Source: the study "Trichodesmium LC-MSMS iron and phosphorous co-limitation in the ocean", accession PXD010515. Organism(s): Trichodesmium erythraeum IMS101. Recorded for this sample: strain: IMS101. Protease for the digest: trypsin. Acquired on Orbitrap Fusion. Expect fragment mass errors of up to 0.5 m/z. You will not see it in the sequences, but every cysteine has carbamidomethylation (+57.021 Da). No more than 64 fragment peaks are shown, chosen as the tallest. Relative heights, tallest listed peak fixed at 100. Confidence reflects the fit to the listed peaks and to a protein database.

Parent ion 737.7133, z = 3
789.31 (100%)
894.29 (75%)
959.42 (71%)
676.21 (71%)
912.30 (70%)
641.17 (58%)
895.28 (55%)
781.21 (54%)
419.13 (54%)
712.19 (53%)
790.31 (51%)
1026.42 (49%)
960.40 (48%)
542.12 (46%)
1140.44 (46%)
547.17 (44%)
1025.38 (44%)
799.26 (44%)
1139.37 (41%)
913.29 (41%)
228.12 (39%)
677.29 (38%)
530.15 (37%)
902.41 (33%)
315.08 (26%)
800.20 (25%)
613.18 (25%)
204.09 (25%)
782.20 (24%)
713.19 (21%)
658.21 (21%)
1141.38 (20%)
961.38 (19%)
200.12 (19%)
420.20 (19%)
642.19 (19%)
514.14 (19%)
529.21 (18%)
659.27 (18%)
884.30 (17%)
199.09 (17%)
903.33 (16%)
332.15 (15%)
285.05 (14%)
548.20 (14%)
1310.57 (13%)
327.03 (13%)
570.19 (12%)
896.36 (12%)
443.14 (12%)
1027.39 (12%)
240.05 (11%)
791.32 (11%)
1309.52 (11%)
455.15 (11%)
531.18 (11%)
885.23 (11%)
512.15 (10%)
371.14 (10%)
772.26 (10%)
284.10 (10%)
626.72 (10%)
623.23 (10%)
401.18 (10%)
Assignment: SDSDHVASLINLGLIEQSQGK (prob. 0.99)
Modifications: none
Molecular formula: C93H155N27O35
Calculated monoisotopic mass: 2210.1179 Da
Precursor error: +0.1 ppm
From protein: Methyltransferase FkbM family (Tery_1251, Q116H8)
Position in protein: 33-53
Species: Trichodesmium erythraeum
Measured neutral mass: 2210.118 Da
Residues whose order the peaks leave open: S1-H5, G20-K21
Labelled peaks: 204.09 -> y2 | 315.08 -> y3-17 | 332.15 -> y3 | 401.18 -> y4-18 | 419.13 -> y4 | 420.20 -> y4 iso1 | 514.14 -> a5 | 529.21 -> y5-18 | 530.15 -> y5-17 | 531.18 -> y5-17 iso1 | 542.12 -> b5 | 547.17 -> y5 | 548.20 -> y5 iso1 | 570.19 -> b11^2+ | 613.18 -> a6 | 623.23 -> b6-18 | 626.72 -> b12^2+ | 641.17 -> b6 | 642.19 -> b6 iso1 | 658.21 -> y6-18 | 676.21 -> y6 | 677.29 -> y6 iso1 | 712.19 -> b7 | 713.19 -> b7 iso1 | 772.26 -> y7-17 | 781.21 -> b8-18 | 782.20 -> b8-18 iso1 | 789.31 -> y7 | 790.31 -> y7 iso1 | 799.26 -> b8 | 800.20 -> b8 iso1 | 884.30 -> a9 or y8-18 | 894.29 -> b9-18 | 902.41 -> y8 | 903.33 -> y8 iso1 | 912.30 -> b9 | 913.29 -> b9 iso1 | 959.42 -> y9 | 960.40 -> y9 iso1 | 1025.38 -> b10 | 1139.37 -> b11 | 1309.52 -> b13